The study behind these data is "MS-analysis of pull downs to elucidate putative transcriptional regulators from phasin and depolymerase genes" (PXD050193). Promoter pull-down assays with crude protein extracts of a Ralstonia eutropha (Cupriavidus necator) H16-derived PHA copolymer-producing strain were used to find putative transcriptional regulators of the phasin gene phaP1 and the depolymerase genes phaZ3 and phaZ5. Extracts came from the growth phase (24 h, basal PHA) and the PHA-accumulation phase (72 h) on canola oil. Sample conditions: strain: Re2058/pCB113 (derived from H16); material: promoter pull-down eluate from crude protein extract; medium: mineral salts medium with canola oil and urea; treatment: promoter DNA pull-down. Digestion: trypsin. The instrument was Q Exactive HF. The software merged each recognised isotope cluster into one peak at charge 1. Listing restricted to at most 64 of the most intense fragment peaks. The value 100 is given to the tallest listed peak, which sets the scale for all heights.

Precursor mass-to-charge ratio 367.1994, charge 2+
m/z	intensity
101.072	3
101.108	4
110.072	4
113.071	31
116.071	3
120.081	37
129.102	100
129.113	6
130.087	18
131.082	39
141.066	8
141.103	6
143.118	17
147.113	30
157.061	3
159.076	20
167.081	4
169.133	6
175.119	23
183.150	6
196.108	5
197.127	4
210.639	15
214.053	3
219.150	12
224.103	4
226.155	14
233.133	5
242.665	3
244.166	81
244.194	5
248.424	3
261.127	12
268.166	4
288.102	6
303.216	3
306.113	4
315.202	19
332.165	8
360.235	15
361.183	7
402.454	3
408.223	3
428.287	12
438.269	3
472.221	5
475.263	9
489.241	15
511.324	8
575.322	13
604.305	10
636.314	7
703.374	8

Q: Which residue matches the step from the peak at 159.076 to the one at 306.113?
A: The gap equals 147.037 and corresponds to methionine (M) with oxidation, which has a residue mass of 147.035.

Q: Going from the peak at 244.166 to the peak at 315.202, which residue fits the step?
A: gap=71.036; residue=alanine (A); residue mass=71.037

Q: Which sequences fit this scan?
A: GTM[+15.9949]LAPK
Match confidence: 99%
Also possible: nothing close

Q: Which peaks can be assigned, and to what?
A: y1-H2O+ 129.10 | y2+ 244.17 | a2+ 131.08 | y1+ 147.11 | b2+ 159.08 | y3+ 315.20 | y1-NH3+ 130.09 | y2-H2O+ 226.16 | y5+ 575.32 | y4+ 428.29 | internal M[+15.9949]LA 332.17 | y5-CH4SO+ 511.32 | b2-H2O+ 141.07 | b3-H2O+ 288.10 | b5-H2O+ 472.22 | b3+ 306.11 | K immonium 101.11

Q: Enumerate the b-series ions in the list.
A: b2 and b3.

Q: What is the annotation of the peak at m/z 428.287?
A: m/z 428.287 is identified as y4+, representing the last 4 residues (LAPK), charge 1+.